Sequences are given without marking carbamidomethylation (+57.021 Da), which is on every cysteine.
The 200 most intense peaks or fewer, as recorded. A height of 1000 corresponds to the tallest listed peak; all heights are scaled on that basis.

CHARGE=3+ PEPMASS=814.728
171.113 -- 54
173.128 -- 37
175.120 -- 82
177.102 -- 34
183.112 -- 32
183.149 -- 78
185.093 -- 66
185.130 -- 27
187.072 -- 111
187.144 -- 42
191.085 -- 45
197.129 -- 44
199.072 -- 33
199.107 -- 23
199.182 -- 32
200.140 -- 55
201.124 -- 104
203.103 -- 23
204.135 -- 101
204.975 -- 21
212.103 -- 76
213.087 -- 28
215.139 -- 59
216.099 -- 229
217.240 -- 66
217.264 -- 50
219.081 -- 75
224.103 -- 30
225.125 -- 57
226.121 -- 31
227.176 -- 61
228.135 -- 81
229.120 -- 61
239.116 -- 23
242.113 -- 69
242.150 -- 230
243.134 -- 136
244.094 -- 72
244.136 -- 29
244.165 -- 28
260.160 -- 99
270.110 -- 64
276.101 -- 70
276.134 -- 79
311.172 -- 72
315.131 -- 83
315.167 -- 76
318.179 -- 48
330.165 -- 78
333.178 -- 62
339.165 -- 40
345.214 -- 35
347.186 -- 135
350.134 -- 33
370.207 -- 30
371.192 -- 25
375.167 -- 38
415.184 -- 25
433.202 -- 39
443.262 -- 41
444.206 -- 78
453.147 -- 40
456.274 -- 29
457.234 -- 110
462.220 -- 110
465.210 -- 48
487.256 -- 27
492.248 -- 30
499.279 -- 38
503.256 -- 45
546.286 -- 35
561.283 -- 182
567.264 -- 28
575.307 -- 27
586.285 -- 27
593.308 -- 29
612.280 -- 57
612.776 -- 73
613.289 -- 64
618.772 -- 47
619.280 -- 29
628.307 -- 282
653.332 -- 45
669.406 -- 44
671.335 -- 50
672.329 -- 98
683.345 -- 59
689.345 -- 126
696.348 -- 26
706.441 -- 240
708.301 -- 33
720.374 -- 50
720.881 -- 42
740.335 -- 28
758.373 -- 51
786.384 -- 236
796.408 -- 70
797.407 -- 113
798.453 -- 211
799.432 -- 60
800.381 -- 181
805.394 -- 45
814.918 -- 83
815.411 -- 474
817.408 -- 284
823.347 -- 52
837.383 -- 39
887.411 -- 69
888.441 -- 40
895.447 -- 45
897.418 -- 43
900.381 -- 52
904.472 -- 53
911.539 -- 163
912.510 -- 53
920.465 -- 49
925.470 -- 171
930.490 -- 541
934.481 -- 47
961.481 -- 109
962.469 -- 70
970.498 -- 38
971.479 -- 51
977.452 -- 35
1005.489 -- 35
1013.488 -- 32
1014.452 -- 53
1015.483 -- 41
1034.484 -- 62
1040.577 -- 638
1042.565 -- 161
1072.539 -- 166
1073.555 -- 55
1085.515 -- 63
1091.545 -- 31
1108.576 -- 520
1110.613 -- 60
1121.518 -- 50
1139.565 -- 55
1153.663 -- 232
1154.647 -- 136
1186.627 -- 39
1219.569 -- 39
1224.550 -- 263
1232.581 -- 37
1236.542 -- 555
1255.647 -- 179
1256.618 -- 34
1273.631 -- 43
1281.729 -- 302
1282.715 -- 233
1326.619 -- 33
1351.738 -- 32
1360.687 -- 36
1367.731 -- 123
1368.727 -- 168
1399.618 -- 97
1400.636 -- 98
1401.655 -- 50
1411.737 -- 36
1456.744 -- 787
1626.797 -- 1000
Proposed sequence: DAQVDKTEFSDYILQQVEEGK
Estimated confidence: 99%
Modifications: none
Monoisotopic mass: 2441.1598 Da
Share of listed intensity explained: 20%
Bond coverage: 15 of 20
Stretches of unproven order: D1-A2, V4-T7, G20-K21
Peak identities:
b2+ 187.072
y2+ 204.135
b3+ 315.131
y3-H2O+ 315.167
y3+ 333.178
int FSD 350.134
int LQQ 370.207
int VEEG 415.184
b8++ 444.206
y8-NH3++ 457.234
y4+ 462.220
y5+ 561.283
b11++ 618.772
y6-H2O+ 671.335
y6-NH3+ 672.329
y6+ 689.345
y12-NH3++ 696.348
b7+ 758.373
y7-NH3+ 800.381
y7+ 817.408
b8+ 887.411
y8+ 930.490
b9+ 1034.484
b10+ 1121.518
b11+ 1236.542
b12+ 1399.618

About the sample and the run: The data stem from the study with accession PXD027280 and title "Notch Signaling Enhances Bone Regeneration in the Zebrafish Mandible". This one is from Danio rerio. Homogenized mandible tissue protein (200 µg) digested by FASP with LysC and trypsin, C18 desalted; nanoUPLC 180 min reversed-phase gradient on Q Exactive HF, positive ESI, Top15 data-dependent HCD. Conditions of this sample: material: regenerating mandible tissue. The digest was prepared with trypsin. MS used: Q Exactive HF. The software merged each recognised isotope cluster into one peak at charge 1.